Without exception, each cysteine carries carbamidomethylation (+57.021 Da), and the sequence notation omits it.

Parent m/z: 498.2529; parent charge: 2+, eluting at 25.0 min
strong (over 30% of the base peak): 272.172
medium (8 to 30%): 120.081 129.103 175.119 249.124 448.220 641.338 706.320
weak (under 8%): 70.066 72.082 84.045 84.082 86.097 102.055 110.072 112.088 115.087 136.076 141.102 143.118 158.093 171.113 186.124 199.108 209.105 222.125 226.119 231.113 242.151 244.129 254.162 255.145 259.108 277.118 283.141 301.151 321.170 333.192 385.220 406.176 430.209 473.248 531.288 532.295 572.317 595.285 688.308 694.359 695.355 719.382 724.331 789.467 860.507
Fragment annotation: 175.119 y1; 272.172 y2; 572.317 y5; 719.382 y6; 277.118 b2; 724.331 b6; 158.093 y1-NH3; 254.162 y2-H2O; 255.145 y2-NH3; 259.108 b2-H2O; 406.176 b3-H2O; 706.320 b6-H2O; 102.055 a1; 249.124 a2; 186.124 int(GK); 244.129 int(KD); 301.151 int(GKD); 333.192 int(FGK); 448.220 int(FGKD); 70.066 Imm-P; 84.045 Imm-E-H2O; 84.082 Imm-K-NH3; 112.088 Imm-R-NH3; 120.081 Imm-F
Proposed sequence: EFFGKDPR (highly likely)
Modified residues: none
Chemical formula: C46H66N12O13
Calculated mass: 994.4872 Da
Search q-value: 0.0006
Measured neutral mass: 994.491 Da
Order not fixed by the main ion series: E1-F2, G4-D6

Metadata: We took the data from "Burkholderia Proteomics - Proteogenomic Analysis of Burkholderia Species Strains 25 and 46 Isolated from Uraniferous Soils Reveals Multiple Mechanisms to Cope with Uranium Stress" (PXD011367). Taxon: Burkholderia sp. H5.7(2011). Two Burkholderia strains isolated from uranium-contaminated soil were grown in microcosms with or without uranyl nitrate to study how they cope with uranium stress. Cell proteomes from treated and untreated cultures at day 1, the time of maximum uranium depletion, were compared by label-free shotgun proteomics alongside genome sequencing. Sample conditions: strain: SRS-46; genome: SAMN08567954; material: cells; treatment: untreated (no uranium); dose: 0 µM uranium; time: 1 day; medium: 4 M medium with 0.04% yeast extract. Digest: trypsin. Run on Q Exactive.